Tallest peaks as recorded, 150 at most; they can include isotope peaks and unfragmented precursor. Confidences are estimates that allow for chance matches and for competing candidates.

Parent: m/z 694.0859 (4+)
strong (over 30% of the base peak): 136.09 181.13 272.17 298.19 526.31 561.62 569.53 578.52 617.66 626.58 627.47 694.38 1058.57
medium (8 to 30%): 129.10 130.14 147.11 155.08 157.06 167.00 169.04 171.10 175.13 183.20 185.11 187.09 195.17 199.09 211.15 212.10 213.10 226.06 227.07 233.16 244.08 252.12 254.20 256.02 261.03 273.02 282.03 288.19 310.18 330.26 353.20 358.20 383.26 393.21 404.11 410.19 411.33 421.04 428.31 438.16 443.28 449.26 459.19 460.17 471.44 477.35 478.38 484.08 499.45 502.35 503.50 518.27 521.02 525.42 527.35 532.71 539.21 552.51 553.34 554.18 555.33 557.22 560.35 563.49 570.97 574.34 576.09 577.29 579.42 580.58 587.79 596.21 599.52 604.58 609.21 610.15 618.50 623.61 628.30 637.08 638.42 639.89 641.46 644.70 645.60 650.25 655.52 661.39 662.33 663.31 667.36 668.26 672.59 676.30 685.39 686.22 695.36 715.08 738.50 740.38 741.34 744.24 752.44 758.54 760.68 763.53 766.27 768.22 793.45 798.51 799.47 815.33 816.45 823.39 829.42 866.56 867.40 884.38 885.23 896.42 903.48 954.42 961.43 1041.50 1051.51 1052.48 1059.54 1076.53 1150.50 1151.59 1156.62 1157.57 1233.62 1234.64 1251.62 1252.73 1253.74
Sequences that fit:
* SPLLSASHSGNVTPTAPPYLQESS[Phospho]PR - highly likely, 90%
* SPLLSASHSGNVTPTAPPYLQES[Phospho]SPR - less likely, 5%
The site of the modification is ambiguous.
Formula: C117H186N33O43P
Calculated mass: 2772.3120 Da
Backbone bonds with an ion: 13 of 25
Protein's organism: Mus musculus
Peak annotations, taking the likeliest candidate: {"136.09": "imm Y", "175.13": "y1", "185.11": "b2", "254.20": "y2-H2O", "272.17": "y2", "298.19": "b3", "411.33": "b4", "526.31": "y4", "527.35": "y4+i", "569.53": "b6", "578.52": "y10-H3PO4^2 or y9^2", "626.58": "b13^2", "627.47": "y10^2", "685.39": "y6-H3PO4", "686.22": "y6-H3PO4+i", "766.27": "y6-NH3", "793.45": "b8", "896.42": "y7", "1051.51": "b11", "1052.48": "b11+i", "1058.57": "y9-H3PO4", "1150.50": "b12", "1151.59": "b12+i", "1251.62": "b13 or b24^2"}

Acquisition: Derived from Mus musculus. Spectra were acquired on Orbitrap Fusion Lumos. MS2 resolution: low (0.5 m/z tolerance).